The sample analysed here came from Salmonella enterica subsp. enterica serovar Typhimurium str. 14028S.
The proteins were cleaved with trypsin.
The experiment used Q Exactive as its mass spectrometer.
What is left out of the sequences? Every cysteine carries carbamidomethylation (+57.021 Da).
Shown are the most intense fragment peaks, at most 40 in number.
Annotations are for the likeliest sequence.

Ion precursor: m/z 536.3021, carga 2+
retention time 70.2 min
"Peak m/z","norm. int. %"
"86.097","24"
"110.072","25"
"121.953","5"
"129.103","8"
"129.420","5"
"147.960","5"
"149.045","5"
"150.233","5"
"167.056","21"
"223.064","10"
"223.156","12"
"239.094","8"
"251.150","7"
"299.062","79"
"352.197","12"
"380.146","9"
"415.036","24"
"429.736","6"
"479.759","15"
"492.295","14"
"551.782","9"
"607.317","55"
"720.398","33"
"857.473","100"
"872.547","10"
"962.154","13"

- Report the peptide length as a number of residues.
  Peptide length = 9 residues.

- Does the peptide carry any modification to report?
  No, none to report.

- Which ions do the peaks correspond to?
  immonium L/I at 86.10, immonium H at 110.07, int. HI-CO at 223.16, int. HI at 251.15, b3 at 352.20, y8^2 at 479.76, y4 at 492.30, y5 at 607.32, y6 at 720.40, y7 at 857.47

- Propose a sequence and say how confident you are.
  LTHIDFVRA
Estimated probability: 99%